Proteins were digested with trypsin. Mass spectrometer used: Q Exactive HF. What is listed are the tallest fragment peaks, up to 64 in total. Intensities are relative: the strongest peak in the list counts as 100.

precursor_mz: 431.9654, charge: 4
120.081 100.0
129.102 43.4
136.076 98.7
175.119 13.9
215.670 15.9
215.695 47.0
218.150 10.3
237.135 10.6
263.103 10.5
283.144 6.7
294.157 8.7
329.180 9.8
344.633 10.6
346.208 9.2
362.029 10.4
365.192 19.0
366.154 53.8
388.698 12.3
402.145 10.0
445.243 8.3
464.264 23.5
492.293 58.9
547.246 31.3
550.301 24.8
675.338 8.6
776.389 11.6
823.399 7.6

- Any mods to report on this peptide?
  The answer is no.

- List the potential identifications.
  1) VHGAVQYFDASGFQAK - 0.99

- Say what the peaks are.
  y(2) = 218.150, y(3) = 346.208, y(5) = 550.301, y(8) = 823.399, b(2) = 237.135, b(3) = 294.157, b(4) = 365.192, b(5) = 464.264, y(1)-18 = 129.102, y(3)-17 = 329.180, FD internal = 263.103, immonium F = 120.081, immonium Y = 136.076

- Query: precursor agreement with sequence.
  theoretical_mz=431.9652; error=+0.4 ppm.

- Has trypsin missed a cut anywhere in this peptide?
  It has none.